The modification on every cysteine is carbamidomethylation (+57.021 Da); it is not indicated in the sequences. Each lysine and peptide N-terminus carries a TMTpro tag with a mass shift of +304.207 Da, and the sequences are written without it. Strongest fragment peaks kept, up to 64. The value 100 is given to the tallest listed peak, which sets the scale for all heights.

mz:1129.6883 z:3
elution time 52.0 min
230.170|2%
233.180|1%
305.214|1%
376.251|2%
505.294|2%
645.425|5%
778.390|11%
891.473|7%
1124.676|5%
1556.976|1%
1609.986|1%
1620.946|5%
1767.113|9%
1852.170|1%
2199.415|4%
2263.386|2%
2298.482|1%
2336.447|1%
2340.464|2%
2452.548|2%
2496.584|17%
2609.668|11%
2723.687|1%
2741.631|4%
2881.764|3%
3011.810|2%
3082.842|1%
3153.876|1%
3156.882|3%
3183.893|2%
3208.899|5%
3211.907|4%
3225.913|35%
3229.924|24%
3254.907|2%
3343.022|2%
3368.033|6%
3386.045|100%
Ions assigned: cleaved tag (305.214), b1 (376.251), b2 (505.294), y3 (645.425), b5 (778.390), b6 (891.473), y7 (1124.676), y8 (1556.976), b10 (1620.946), y10 (1767.113), y11 (2199.415), b13 (2263.386), y12 (2298.482), y14 (2496.584), y15 (2609.668), y19 (3011.810)
Candidates:
  AEGTDIPTVKPLKPRPEPPK (prob. 0.99)
Formula: C130[13C]28H264N30[15N]8O41 | Precursor mass error: -0.4 ppm | Matched intensity: 30% | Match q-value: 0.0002 | From protein: Zinc finger C2HC domain-containing protein 1A (Zc2hc1a, A0A8I6AU51) | Position in protein: 118-137 | Organism: Rattus norvegicus | Precursor neutral mass: 3386.043 Da

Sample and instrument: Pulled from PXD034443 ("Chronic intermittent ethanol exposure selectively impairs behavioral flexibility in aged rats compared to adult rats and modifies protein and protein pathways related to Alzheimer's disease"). This one is from Rattus norvegicus. Sample conditions: material: hippocampus; time: aged (70 weeks old at start); tmt mix: ethanol gavage and water gavage rats; fraction: 12. Proteins were subjected to digestion with trypsin. The mass spectrometer used for acquisition was Q Exactive HF.